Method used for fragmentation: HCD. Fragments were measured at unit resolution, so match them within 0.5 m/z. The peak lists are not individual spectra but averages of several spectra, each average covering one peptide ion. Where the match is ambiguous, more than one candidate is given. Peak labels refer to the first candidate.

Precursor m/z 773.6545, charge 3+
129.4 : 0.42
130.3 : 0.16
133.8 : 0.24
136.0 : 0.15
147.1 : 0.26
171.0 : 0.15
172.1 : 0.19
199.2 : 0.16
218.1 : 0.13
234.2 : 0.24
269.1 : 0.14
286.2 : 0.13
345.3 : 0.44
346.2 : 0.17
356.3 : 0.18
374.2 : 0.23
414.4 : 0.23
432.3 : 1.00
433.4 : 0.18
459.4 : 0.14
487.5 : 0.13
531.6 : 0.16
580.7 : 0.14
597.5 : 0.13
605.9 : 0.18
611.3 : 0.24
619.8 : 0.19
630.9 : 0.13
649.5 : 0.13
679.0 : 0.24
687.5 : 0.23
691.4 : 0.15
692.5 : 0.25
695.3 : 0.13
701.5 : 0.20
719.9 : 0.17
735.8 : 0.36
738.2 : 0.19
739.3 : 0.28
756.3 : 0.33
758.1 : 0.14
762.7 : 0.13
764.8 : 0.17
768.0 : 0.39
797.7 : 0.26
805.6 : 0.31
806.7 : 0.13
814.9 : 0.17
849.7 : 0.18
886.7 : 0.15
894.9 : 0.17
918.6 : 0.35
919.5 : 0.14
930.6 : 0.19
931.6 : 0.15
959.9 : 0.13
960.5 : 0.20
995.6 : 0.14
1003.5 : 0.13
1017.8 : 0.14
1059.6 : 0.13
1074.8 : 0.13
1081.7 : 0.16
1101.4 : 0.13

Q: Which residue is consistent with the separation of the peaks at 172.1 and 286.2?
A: The separation is 114.1, consistent with asparagine (N) at residue mass 114.0.

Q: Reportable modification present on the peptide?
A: Yes, report carbamidomethylation on C6, carbamidomethylation on C9 and carbamidomethylation on C14.

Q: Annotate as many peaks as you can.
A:
* 147.1 = y1
* 234.2 = y2
* 432.3 = y4
* 691.4 = y6
* 805.6 = y7
* 918.6 = y8
* 1081.7 = y9
* 1017.8 = y16(2+)
* 1074.8 = y17(2+)
* 735.8 = y18(3+)
* 172.1 = b2
* 286.2 = b3
* 1101.4 = b9
* 619.8 = b10(2+)
* 701.5 = b11(2+)
* 758.1 = b12(2+)
* 814.9 = b13(2+)
* 894.9 = b14(2+)
* 269.1 = b3-NH3
* 768.0 = parent-H2O(3+)
* 136.0 = immonium Y
* 433.4 = y4 M+1
* 806.7 = y7 M+1
* 919.5 = y8 M+1

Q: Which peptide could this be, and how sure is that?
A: NGNDGC(cam)HWC(cam)HYLNC(cam)VPTSK (confidence 0.99)

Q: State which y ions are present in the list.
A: y1, y2, y4, y6, y7, y8, y9, y16, y17 and y18.

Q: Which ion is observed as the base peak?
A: That peak, m/z 432.3, is y4: the last 4 residues (PTSK), charge 1+.